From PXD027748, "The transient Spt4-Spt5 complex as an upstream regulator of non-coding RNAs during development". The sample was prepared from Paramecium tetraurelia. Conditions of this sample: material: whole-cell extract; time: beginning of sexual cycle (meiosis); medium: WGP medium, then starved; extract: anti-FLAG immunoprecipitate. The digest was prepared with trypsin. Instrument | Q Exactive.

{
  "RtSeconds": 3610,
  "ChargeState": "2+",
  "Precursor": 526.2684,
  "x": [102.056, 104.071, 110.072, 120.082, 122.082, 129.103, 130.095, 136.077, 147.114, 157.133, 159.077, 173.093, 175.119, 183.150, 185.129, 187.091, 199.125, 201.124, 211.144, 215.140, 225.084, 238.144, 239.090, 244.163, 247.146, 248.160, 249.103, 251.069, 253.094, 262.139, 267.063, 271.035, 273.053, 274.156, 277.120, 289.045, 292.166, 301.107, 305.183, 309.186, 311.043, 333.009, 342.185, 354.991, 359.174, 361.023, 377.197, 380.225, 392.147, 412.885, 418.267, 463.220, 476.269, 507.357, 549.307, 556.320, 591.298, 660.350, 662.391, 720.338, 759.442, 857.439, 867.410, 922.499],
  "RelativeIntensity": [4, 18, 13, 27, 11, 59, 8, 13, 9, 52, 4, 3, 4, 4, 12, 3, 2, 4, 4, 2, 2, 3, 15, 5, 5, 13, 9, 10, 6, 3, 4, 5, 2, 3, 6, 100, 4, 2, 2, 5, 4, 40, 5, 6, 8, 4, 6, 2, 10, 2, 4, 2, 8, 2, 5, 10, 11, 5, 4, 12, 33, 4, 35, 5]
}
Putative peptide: AIFEDVETK
Est. probability: 99%
Mods: none
Intensity explained: 38%
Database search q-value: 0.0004
Protein: FAD/NAD(P)-binding domain-containing protein (GSPATT00030239001, A0BM38)
Location: 246-254
Organism: Paramecium tetraurelia
Neutral mass: 1050.522 Da
Fragment ions: 147.114 y1 +K, 248.160 y2 +T, 377.197 y3 +E, 476.269 y4 +V, 591.298 y5 +D, 720.338 y6 +E, 867.410 y7 +F, 185.129 b2 +AI, 129.103 y1-H2O, 157.133 a2, 392.147 internal-FED, 102.056 E immonium, 120.082 F immonium
Another precursor seems to contribute: KYPLMLGTK, charge 2, m/z 525.80; its peaks: 292.166 b2, 305.183 y3, 418.267 y4, 549.307 y5, 662.391 y6, 759.442 y7, 922.499 y8